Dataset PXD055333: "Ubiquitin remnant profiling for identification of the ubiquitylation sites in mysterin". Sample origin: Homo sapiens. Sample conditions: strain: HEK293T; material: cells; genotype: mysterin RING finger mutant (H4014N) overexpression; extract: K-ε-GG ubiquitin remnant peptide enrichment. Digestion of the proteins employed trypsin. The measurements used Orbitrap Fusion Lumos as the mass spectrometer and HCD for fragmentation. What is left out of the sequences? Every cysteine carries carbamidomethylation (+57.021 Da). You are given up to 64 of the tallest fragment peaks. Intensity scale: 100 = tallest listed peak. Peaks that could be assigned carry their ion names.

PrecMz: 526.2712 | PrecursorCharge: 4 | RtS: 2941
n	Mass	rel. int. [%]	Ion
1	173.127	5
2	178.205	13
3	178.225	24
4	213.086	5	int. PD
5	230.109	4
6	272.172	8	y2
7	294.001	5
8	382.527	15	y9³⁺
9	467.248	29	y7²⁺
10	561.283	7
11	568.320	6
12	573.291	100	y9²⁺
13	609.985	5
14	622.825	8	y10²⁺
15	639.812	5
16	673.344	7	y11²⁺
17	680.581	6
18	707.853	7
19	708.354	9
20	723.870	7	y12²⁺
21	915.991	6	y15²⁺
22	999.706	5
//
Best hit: AAEAK[GG]ATTVPDFQETRPR
Confidence: 0.90
Mods: a diglycine remnant of ubiquitin on K5
Molecular formula: C89H144N28O31
Monoisotopic mass: 2101.0552 Da
Explained intensity: 64%
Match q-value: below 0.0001
Protein match: Endophilin-B2 (SH3GLB2, Q9NR46)
Organism: Homo sapiens